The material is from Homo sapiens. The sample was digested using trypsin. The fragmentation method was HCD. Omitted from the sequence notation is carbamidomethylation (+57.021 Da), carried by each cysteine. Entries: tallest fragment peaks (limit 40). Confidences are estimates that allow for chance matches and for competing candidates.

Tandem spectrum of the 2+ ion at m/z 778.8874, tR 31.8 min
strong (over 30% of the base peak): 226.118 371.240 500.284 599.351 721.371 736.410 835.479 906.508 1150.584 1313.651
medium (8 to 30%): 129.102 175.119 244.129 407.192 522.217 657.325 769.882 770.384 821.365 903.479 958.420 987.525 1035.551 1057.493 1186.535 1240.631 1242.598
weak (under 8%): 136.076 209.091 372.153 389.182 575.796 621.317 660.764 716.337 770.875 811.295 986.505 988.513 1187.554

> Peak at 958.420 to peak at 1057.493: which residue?
The separation is 99.073, consistent with valine (V) at residue mass 99.068.

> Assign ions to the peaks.
136.076 (Y immonium), 175.119 (y1), 226.118 (b2-18), 244.129 (b2), 371.240 (y3), 389.182 (b3-18), 407.192 (b3), 500.284 (y4), 522.217 (b4), 575.796 (y10^2), 599.351 (y5), 657.325 (y11^2), 721.371 (y12^2), 736.410 (y6), 769.882 (precursor-18^2), 770.384 (precursor-18^2 13C), 821.365 (b7), 835.479 (y7), 906.508 (y8), 958.420 (b8), 1035.551 (y9), 1057.493 (b9), 1150.584 (y10), 1186.535 (b10), 1313.651 (y11)

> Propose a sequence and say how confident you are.
DKYN[Deamidated]EAVHVEPVR
Confidence in the match: almost certain

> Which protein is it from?
Protein Wnt-7a (WNT7A, O00755), residues 230 to 242.

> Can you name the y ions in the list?
y1, y3, y4, y5, y6, y7, y8, y9, y10, y11 and y12.